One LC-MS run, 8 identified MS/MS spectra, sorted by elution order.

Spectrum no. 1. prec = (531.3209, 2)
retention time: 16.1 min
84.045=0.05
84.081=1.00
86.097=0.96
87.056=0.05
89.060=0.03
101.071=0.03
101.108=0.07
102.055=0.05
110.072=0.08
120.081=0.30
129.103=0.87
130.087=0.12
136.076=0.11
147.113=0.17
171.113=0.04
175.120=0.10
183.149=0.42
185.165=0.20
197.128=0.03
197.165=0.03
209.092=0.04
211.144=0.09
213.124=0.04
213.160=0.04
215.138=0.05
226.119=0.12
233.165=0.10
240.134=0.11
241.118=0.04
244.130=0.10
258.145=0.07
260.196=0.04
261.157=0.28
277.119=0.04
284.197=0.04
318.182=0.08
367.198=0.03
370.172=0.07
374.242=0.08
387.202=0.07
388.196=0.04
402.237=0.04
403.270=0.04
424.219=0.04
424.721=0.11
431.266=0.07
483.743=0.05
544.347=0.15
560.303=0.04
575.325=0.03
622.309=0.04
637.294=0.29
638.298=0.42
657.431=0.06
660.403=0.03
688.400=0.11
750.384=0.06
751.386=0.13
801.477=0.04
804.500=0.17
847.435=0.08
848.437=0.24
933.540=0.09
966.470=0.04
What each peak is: imm E-H2O = 84.045 | imm K-NH3 = 84.081 | imm L/I = 86.097 | imm N = 87.056 | a(1) = 101.108 | imm E = 102.055 | imm F = 120.081 | y(1)-H2O = 129.103 | y(1)-NH3 = 130.087 | y(1) = 147.113 | b(2)-H2O = 240.134 | b(2)-NH3 = 241.118 | y(2)-NH3 = 244.130 | b(2) = 258.145 | y(2) = 261.157 | int(LGL) = 284.197 | int(FLG) = 318.182 | y(3) = 374.242 | b(3)-H2O = 387.202 | int(FLGL) = 431.266 | y(5) = 544.347 | b(5) = 575.325 | y(6) = 657.431 | b(6) = 688.400 | y(7) = 804.500 | y(8) = 933.540
First choice: KEFLGLINK
Match confidence: 0.99
Calculated monoisotopic mass: 1060.6281 Da; Order not shown by the fragments: none

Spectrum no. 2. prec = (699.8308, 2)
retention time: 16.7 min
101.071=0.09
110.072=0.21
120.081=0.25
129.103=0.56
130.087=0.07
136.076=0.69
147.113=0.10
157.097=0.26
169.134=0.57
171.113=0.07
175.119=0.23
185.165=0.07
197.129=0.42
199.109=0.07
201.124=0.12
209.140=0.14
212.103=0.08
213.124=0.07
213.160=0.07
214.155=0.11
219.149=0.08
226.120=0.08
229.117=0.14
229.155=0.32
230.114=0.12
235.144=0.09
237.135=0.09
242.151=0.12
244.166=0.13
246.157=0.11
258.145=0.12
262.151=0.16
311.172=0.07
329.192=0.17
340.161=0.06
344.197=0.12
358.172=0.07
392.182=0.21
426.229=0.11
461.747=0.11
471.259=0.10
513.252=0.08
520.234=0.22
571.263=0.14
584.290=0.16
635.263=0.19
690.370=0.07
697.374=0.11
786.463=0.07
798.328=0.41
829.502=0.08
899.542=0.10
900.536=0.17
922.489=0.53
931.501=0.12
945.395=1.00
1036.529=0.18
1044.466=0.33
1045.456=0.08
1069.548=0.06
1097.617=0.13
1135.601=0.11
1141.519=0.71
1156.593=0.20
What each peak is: imm F = 120.081 | a(2) = 129.103 | imm Y = 136.076 | b(2) = 157.097 | int(PV-CO) = 169.134 | int(TP-CO) = 171.113 | y(1) = 175.119 | int(PV) = 197.129 | int(TP) = 199.109 | int(VT) = 201.124 | b(3) = 258.145 | y(2) = 262.151 | int(PVF) = 344.197 | y(4) = 520.234 | y(9) 2+ = 571.263 | y(5) = 635.263 | y(6) = 798.328 | y(7) = 945.395 | y(8) = 1044.466 | y(9) = 1141.519
First choice: GVTPVFYDEESR
Match confidence: 0.99
Calculated monoisotopic mass: 1397.6463 Da; Order not shown by the fragments: G1-V2

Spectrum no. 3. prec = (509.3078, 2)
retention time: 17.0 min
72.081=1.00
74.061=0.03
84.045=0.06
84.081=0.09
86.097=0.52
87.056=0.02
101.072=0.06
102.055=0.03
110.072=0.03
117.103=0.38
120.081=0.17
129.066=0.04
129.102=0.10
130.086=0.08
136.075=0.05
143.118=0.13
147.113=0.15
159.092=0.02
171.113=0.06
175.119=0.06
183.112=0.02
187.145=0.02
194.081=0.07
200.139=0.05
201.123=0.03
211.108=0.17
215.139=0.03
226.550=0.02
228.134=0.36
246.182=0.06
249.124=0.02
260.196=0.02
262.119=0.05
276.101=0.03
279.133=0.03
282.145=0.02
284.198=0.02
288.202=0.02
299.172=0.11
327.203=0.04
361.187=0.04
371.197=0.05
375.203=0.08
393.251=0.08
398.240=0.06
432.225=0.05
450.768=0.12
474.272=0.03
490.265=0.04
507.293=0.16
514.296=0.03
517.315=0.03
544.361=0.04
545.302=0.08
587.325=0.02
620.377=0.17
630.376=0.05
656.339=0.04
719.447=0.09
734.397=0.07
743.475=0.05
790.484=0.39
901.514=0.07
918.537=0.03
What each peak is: imm V = 72.081 | imm Q-NH3 = 84.045 | imm K-NH3 = 84.081 | imm L/I = 86.097 | imm N = 87.056 | imm Q = 101.072 | imm F = 120.081 | y(1)-H2O = 129.102 | y(1)-NH3 = 130.086 | int(AV-CO) = 143.118 | y(1) = 147.113 | int(AV) = 171.113 | a(2) = 200.139 | b(2)-NH3 = 211.108 | b(2) = 228.134 | y(2) = 246.182 | int(NF) = 262.119 | b(3)-NH3 = 282.145 | int(AVI) = 284.198 | b(3) = 299.172 | int(VIN) = 327.203 | int(NFV) = 361.187 | int(INF) = 375.203 | y(3) = 393.251 | b(4) = 398.240 | int(VINF) = 474.272 | y(4)-NH3 = 490.265 | y(4) = 507.293 | y(5) = 620.377 | y(6) = 719.447 | y(7) = 790.484 | y(8)-NH3 = 901.514 | y(8) = 918.537
First choice: VQAVINFVK
Match confidence: 0.99
Calculated monoisotopic mass: 1016.6019 Da; Order not shown by the fragments: none

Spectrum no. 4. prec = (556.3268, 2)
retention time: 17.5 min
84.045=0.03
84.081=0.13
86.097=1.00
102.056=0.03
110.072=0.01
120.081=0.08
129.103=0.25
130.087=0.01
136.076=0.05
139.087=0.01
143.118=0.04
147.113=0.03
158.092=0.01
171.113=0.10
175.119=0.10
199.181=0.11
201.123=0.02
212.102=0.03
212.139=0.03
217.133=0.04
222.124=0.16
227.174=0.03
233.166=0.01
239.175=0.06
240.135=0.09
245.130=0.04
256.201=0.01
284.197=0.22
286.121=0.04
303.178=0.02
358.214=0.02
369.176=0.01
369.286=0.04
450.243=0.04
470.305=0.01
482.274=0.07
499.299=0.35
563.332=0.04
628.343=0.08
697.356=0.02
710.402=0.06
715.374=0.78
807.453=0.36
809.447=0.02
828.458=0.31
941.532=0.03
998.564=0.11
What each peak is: imm E-H2O = 84.045 | imm L/I = 86.097 | imm E = 102.056 | a(2) = 143.118 | y(1)-NH3 = 158.092 | b(2) = 171.113 | y(1) = 175.119 | int(LI-CO) = 199.181 | int(IS) = 201.123 | int(PN) = 212.102 | int(LI) = 227.174 | a(3) = 256.201 | b(3) = 284.197 | y(4)-NH3 = 482.274 | y(4) = 499.299 | y(5) = 628.343 | y(6)-H2O = 697.356 | b(7) = 710.402 | y(6) = 715.374 | y(7) = 828.458 | y(9) = 998.564
First choice: LGLISEPNLR
Match confidence: 0.99
Calculated monoisotopic mass: 1110.6397 Da; Order not shown by the fragments: N8-L9

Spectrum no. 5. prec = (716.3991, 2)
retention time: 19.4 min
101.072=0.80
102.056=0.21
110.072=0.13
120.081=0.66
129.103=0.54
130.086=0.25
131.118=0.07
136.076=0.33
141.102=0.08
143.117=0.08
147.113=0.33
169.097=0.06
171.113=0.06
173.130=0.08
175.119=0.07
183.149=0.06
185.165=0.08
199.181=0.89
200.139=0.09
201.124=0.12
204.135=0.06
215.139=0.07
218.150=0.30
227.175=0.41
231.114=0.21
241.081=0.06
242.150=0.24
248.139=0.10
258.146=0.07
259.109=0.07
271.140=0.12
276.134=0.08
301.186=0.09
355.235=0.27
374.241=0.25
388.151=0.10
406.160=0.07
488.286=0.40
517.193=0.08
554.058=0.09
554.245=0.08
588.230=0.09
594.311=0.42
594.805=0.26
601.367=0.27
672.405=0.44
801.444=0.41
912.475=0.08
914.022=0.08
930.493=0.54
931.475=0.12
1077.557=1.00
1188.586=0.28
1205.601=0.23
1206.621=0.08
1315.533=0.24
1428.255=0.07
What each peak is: imm Q = 101.072 | imm E = 102.056 | imm F = 120.081 | y(1)-H2O = 129.103 | y(1)-NH3 = 130.086 | int(VA-CO) = 143.117 | y(1) = 147.113 | int(VA) = 171.113 | a(2) = 199.181 | y(2)-H2O = 200.139 | y(2)-NH3 = 201.124 | y(2) = 218.150 | b(2) = 227.175 | int(LQ) = 242.150 | int(QF-CO) = 248.139 | int(NGV) = 271.140 | int(QF) = 276.134 | y(6) 2+ = 301.186 | b(3) = 355.235 | y(4) = 374.241 | int(FEE-H2O) = 388.151 | int(FEE) = 406.160 | y(5) = 488.286 | y(11)-H2O 2+ = 594.311 | y(11)-NH3 2+ = 594.805 | y(6) = 601.367 | y(7) = 672.405 | y(8) = 801.444 | y(9)-H2O = 912.475 | y(9) = 930.493 | y(10) = 1077.557 | y(11)-NH3 = 1188.586 | y(11) = 1205.601
First choice: LLQFEEALNGVAK
Match confidence: 0.90
Calculated monoisotopic mass: 1430.7769 Da; Order not shown by the fragments: G10-V11

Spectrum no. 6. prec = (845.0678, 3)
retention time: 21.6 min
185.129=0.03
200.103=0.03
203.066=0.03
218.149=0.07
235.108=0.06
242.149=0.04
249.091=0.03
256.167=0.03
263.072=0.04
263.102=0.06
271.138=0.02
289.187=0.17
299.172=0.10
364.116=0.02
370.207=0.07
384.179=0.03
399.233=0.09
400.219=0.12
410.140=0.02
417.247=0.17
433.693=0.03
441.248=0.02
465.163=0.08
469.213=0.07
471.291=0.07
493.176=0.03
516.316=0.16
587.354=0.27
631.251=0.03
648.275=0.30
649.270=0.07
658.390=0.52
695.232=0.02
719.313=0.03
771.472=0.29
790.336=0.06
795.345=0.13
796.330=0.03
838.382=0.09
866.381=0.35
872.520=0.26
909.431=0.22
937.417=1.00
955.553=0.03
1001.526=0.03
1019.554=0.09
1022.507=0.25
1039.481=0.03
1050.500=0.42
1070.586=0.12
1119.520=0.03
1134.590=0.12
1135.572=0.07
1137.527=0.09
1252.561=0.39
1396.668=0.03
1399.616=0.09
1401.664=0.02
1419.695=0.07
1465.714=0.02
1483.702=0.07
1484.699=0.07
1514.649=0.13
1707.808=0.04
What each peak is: int(AI) = 185.129 | int(QA) = 200.103 | int(SD) = 203.066 | y(2) = 218.149 | int(DF-CO) = 235.108 | int(AAV) = 242.149 | int(M[+15.9949]T) = 249.091 | int(AAI) = 256.167 | int(DM[+15.9949]) = 263.072 | int(DF) = 263.102 | int(QAA) = 271.138 | y(3) = 289.187 | int(AVQ) = 299.172 | int(DM[+15.9949]T) = 364.116 | int(AAVQ) = 370.207 | y(4)-H2O = 399.233 | y(4)-NH3 = 400.219 | int(FDM[+15.9949]) = 410.140 | y(4) = 417.247 | b(7) 2+ = 433.693 | int(SDFD) = 465.163 | b(8) 2+ = 469.213 | y(5) = 516.316 | y(6) = 587.354 | b(5)-NH3 = 631.251 | b(5) = 648.275 | y(7) = 658.390 | y(8) = 771.472 | b(6) = 795.345 | a(7) = 838.382 | b(7) = 866.381 | y(9) = 872.520 | b(8) = 937.417 | y(10)-CH4SO = 955.553 | y(10) = 1019.554 | a(9) = 1022.507 | b(9) = 1050.500 | y(11)-CH4SO = 1070.586 | b(10)-H2O = 1119.520 | y(11) = 1134.590 | b(10) = 1137.527 | b(11) = 1252.561 | y(13) = 1396.668 | b(12) = 1399.616 | y(14)-H2O = 1465.714 | y(14) = 1483.702 | y(14) 13C = 1484.699 | b(13) = 1514.649
First choice: FRDNDFAAISDFDM[+15.9949]TLAAVQAAK
Match confidence: 0.99
Calculated monoisotopic mass: 2532.1955 Da; Order not shown by the fragments: F1-D5, A22-K23

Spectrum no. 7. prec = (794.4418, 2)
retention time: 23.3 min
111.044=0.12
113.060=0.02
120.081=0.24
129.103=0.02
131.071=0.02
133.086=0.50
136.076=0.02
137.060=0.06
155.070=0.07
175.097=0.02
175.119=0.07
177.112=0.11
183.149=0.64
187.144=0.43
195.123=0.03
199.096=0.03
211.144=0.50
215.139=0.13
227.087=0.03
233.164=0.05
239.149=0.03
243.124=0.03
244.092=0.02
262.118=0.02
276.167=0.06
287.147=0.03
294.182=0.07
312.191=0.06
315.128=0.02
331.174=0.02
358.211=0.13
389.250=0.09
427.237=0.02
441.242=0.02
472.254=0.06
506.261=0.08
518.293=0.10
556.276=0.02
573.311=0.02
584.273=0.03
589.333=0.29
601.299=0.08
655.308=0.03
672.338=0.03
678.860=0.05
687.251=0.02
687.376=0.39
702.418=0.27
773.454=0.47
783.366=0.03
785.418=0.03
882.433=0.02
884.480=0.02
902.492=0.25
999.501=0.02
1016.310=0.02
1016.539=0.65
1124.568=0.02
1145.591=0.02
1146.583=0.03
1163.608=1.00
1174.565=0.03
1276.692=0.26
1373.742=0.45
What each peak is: imm F = 120.081 | y(1) = 175.119 | int(LP-CO) = 183.149 | a(2) = 187.144 | int(LP) = 211.144 | b(2) = 215.139 | int(NE) = 244.092 | int(FN) = 262.118 | y(2) = 276.167 | b(3)-H2O = 294.182 | b(3) = 312.191 | int(NEA) = 315.128 | int(PLF) = 358.211 | y(3) = 389.250 | int(PLFN) = 472.254 | y(4) = 518.293 | y(5) = 589.333 | int(PLFNE) = 601.299 | int(PLFNEA) = 672.338 | y(12)-NH3 2+ = 678.860 | y(12) 2+ = 687.376 | y(6) = 702.418 | y(7) = 773.454 | y(8)-H2O = 884.480 | y(8) = 902.492 | y(9)-NH3 = 999.501 | y(9) = 1016.539 | y(10)-H2O = 1145.591 | y(10)-NH3 = 1146.583 | y(10) = 1163.608 | y(11) = 1276.692 | y(12) = 1373.742
First choice: TLPLFNEALAELTR
Match confidence: 0.99
Calculated monoisotopic mass: 1586.8668 Da; Order not shown by the fragments: T1-L2

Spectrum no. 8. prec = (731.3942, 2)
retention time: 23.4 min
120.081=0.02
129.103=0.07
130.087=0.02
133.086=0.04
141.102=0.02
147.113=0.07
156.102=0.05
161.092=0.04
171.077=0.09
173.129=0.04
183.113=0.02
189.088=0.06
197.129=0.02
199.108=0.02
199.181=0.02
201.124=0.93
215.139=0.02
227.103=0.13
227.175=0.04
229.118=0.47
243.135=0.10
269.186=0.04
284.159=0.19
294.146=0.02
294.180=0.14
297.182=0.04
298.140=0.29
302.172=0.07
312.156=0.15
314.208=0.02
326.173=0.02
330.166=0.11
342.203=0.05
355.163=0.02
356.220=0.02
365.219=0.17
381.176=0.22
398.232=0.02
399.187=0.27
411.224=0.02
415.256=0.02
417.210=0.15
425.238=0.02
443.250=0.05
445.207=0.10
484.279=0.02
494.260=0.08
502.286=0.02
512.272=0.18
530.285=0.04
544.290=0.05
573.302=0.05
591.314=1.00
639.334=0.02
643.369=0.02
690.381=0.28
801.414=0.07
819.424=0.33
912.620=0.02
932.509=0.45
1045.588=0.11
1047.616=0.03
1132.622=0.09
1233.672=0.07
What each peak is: imm F = 120.081 | y(1)-H2O = 129.103 | y(1)-NH3 = 130.087 | y(1) = 147.113 | int(TS-CO) = 161.092 | int(TS-H2O) = 171.077 | int(TS) = 189.088 | int(VP) = 197.129 | int(PE-CO) = 199.108 | int(LL-CO) = 199.181 | a(2) = 201.124 | int(IT) = 215.139 | int(PE) = 227.103 | int(LL) = 227.175 | b(2) = 229.118 | int(LE) = 243.135 | y(2) = 294.180 | int(PEA) = 298.140 | a(3) = 302.172 | b(3)-H2O = 312.156 | int(SLL) = 314.208 | int(EVP) = 326.173 | b(3) = 330.166 | int(LEV) = 342.203 | int(LLE) = 356.220 | y(3) = 365.219 | b(4)-H2O = 399.187 | int(ITSL) = 415.256 | int(SLLE) = 443.250 | int(PEAF) = 445.207 | y(4) = 494.260 | a(5) = 502.286 | b(5)-H2O = 512.272 | b(5) = 530.285 | y(5)-H2O = 573.302 | y(5) = 591.314 | b(6) = 643.369 | y(6) = 690.381 | y(7)-H2O = 801.414 | y(7) = 819.424 | y(8) = 932.509 | y(9) = 1045.588 | y(10) = 1132.622 | y(11) = 1233.672
First choice: DITSLLEVPEAFK
Match confidence: 0.99
Calculated monoisotopic mass: 1460.7763 Da; Order not shown by the fragments: D1-I2

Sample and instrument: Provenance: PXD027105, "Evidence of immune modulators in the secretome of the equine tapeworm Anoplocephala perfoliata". Adult equine tapeworms were maintained in vitro and their secretome was fractionated by size exclusion chromatography into extracellular vesicles (EVs) and EV-depleted excretory-secretory products (ESP). Proteomics profiled whole EVs, trypsin-shaved EV surface proteins and EV-depleted ESP to identify putative immune modulators, searched against a new de novo transcriptome. Experimental condition: organism: Anoplocephala perfoliata; material: excretory-secretory products (culture supernatant of adult worms); medium: supplemented DMEM; time: 5 h in vitro maintenance. The protease used was trypsin. Acquisition was done on Q Exactive HF.